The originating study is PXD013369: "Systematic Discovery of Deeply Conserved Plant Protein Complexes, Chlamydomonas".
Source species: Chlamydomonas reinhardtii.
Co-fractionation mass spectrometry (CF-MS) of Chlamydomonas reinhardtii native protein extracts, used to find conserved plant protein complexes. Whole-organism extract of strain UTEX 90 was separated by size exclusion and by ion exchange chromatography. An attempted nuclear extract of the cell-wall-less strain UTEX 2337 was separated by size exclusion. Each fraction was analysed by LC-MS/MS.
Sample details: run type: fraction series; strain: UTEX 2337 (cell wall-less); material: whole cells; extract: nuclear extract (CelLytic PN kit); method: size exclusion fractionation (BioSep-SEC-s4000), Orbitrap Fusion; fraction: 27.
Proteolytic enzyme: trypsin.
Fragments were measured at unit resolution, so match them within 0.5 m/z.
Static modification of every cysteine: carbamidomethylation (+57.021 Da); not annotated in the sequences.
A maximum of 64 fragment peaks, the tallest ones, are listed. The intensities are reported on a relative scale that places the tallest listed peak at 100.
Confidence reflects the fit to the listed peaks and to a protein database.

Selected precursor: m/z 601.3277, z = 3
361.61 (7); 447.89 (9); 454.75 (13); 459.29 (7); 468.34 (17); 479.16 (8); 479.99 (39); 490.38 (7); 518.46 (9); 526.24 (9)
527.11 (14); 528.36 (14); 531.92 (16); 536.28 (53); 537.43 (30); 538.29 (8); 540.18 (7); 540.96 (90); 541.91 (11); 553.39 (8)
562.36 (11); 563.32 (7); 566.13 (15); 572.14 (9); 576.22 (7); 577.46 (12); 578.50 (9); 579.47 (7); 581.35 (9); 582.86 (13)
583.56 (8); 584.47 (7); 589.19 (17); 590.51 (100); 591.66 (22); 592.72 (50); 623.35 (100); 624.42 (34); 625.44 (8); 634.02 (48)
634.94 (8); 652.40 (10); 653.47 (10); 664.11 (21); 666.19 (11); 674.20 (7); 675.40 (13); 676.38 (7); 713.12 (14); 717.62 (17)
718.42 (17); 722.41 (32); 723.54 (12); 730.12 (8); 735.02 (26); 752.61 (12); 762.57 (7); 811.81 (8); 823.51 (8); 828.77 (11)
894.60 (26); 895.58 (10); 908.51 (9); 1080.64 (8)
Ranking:
- AGAVTKPVVAWVSGTCAK (prob. 0.99)
Modifications: only the fixed ones; Formula: C80H132N22O23S; Theoretical neutral mass: 1800.9556 Da; Mass error: +3.1 ppm; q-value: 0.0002; Protein: ATP citrate synthase (CHLRE_02g088600v5, A0A2K3E135); Protein's organism: Chlamydomonas reinhardtii; Precursor neutral mass: 1800.961 Da; Residues whose order the peaks leave open: A1-V4, T5-K6, P7-V9, C16-K18
Peak assignments:
479.16 → y4
536.28 → y5
623.35 → y6
722.41 → y7
908.51 → y8
454.75 → y8^2
490.38 → y9^2
752.61 → y14^2
528.36 → b6
823.51 → b9
894.60 → b10
447.89 → b10^2
1080.64 → b11
540.96 → b11^2
590.51 → b12^2
634.02 → b13^2
713.12 → b15^2
653.47 → b14-H2O^2
828.77 → b17^2 or y16-H2O^2
624.42 → y6 iso1
723.54 → y7 iso1
895.58 → b10 iso1